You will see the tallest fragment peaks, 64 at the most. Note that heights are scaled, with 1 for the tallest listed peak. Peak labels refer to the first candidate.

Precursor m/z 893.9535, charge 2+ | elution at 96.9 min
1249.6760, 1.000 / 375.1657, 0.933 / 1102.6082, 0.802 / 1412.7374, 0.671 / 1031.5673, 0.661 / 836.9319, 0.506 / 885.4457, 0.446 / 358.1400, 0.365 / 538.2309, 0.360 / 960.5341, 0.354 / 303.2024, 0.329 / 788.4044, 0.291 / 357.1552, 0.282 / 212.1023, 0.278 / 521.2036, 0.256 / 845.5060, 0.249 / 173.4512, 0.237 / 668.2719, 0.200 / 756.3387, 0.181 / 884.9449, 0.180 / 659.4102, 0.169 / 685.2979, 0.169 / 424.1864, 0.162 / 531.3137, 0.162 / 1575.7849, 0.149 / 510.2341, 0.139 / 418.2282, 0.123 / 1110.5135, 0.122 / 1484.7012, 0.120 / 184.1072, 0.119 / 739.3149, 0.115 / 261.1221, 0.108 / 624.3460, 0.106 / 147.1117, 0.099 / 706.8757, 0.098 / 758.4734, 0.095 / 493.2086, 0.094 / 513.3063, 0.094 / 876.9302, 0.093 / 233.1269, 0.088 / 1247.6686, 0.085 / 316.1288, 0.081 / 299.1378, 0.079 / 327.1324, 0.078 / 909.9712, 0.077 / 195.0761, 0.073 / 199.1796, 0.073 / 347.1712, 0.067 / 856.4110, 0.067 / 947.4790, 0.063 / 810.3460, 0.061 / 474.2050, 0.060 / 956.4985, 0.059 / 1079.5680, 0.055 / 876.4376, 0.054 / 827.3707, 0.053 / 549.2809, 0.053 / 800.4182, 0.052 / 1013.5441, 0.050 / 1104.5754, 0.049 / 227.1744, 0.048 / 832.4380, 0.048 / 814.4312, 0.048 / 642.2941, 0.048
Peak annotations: y1 = 147.1117, a2 = 184.1072, b2-NH3 = 195.0761, b2 = 212.1023, PY-CO internal = 233.1269, PY internal = 261.1221, YY-CO internal = 299.1378, y3 = 303.2024, YY internal = 327.1324, a3 = 347.1712, b3-H2O = 357.1552, b3-NH3 = 358.1400, b3 = 375.1657, y4 = 418.2282, PYY internal = 424.1864, YYF internal = 474.2050, a4 = 510.2341, y5-H2O = 513.3063, b4-NH3 = 521.2036, y5 = 531.3137, b4 = 538.2309, PYYFA internal = 642.2941, y6 = 659.4102, b5-NH3 = 668.2719, b5 = 685.2979, y13 2+ = 706.8757, b6-NH3 = 739.3149, b6 = 756.3387, y7 = 758.4734, y14 2+ = 788.4044, b7-NH3 = 810.3460, b7 = 827.3707, y15 2+ = 836.9319, y8 = 845.5060, precursor-H2O 2+ = 884.9449, precursor-NH3 2+ = 885.4457, y9 = 960.5341, y10 = 1031.5673, y11 = 1102.6082, y12 = 1249.6760, y13 = 1412.7374, b13 = 1484.7012
Proposed sequence: NPYYFAADSVKLDGVK
Est. probability: 99%
Chemical formula: C83H123N19O25
Calculated monoisotopic mass: 1785.8938 Da
Precursor mass error: -0.7 ppm
Share of listed intensity explained: 86%

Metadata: Sample conditions: material: cell lysate; treatment: vehicle (DMSO); time: 4 h. Proteins were proteolysed with trypsin. Spectra from Orbitrap Fusion.